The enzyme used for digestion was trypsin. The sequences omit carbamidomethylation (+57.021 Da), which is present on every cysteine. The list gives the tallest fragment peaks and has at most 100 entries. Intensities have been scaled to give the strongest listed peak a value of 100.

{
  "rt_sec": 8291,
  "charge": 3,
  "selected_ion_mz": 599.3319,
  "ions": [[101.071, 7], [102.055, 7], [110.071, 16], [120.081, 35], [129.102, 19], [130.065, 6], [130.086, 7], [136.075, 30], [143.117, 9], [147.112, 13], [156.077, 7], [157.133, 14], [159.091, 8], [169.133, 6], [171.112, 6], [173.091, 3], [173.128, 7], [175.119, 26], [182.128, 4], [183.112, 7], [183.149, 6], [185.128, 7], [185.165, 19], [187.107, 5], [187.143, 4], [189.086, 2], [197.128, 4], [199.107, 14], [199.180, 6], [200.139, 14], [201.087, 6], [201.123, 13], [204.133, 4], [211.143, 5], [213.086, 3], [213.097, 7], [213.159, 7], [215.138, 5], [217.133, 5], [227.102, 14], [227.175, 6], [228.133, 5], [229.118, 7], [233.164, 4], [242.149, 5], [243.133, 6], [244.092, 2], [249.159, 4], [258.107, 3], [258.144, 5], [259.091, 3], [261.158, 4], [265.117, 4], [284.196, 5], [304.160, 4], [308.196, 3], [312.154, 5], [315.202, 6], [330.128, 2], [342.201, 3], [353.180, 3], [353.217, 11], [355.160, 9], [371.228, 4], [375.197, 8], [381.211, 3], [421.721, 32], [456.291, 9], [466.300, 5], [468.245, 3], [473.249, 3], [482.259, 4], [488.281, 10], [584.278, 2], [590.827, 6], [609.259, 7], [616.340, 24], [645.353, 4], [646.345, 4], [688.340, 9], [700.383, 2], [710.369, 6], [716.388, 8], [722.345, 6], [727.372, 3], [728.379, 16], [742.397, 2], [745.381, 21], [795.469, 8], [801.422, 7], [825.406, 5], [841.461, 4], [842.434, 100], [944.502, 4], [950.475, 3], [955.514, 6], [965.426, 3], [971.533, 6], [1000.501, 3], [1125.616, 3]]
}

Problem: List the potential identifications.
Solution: LVEESLGLLPEQLAER, 99%

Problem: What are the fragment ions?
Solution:
imm. Q	101.071
imm. E	102.055
y1	175.119
a2	185.165
b2	213.159
internal-SLG	258.144
internal-LGL	284.196
y2	304.160
b3	342.201
internal-PEQ	355.160
internal-SLGL	371.228
y3	375.197
y7^2	421.721
internal-LPEQ	468.245
y4	488.281
y5	616.340
a7	700.383
b7-18	710.369
y6-18	727.372
b7	728.379
y6	745.381
y7-17	825.406
b8	841.461
y7	842.434
y8	955.514
y10	1125.616